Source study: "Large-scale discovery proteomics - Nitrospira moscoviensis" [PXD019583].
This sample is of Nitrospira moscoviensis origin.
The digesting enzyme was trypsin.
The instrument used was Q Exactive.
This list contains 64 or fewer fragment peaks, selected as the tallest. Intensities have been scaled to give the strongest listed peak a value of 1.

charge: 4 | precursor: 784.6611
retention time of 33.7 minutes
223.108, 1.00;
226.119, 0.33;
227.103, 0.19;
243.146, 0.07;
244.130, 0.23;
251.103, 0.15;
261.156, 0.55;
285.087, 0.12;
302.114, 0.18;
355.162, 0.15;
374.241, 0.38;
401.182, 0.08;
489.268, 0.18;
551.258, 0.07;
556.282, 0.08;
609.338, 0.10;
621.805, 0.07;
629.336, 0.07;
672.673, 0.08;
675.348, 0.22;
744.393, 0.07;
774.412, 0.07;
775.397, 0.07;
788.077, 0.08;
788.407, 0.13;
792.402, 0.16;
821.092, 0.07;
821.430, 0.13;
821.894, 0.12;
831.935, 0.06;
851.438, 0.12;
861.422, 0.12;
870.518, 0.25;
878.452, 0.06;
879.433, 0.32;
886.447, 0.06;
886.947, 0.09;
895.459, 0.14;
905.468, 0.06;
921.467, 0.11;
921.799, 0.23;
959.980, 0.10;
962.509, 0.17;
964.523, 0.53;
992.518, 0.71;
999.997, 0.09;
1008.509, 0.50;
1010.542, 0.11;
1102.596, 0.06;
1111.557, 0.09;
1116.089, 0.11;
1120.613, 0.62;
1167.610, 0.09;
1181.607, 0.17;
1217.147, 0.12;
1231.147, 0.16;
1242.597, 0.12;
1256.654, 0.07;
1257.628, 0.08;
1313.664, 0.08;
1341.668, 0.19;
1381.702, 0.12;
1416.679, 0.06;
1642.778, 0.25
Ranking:
  SYSGRIQSLKPEQIERLGGMMVWDLNK (confidence 0.99)
Elemental formula: C137H223N39O41S2 | Measured neutral mass: 3134.615 Da | Stretches of unproven order: S1-Y2, S3-R5, I6-Q7, Q13-M20, N26-K27
Fragment ions: [(223.108, "a2"), (227.103, "internal PE"), (243.146, "y2-H2O"), (244.130, "y2-NH3"), (251.103, "b2"), (261.156, "y2"), (302.114, "internal WD"), (355.162, "internal PEQ"), (374.241, "y3"), (401.182, "internal VWD"), (489.268, "y4"), (551.258, "b5"), (609.338, "b11^2+"), (672.673, "y17^3+"), (675.348, "y5"), (744.393, "b20^3+"), (774.412, "y6"), (788.077, "b21^3+"), (788.407, "b21^3+ 13C"), (792.402, "b7"), (821.092, "b22^3+"), (821.430, "b22^3+ 13C"), (851.438, "a8"), (861.422, "b8-H2O"), (879.433, "b8"), (886.447, "y15-H2O^2+"), (886.947, "y15-NH3^2+"), (895.459, "y15^2+"), (921.467, "b24^3+"), (921.799, "b24^3+ 13C"), (959.980, "y16^2+"), (962.509, "y25^3+"), (964.523, "a9"), (992.518, "b9"), (999.997, "y17-NH3^2+"), (1008.509, "y17^2+"), (1102.596, "b10-H2O"), (1116.089, "b20^2+"), (1120.613, "b10"), (1181.607, "b21^2+"), (1231.147, "b22^2+"), (1381.702, "b24^2+")]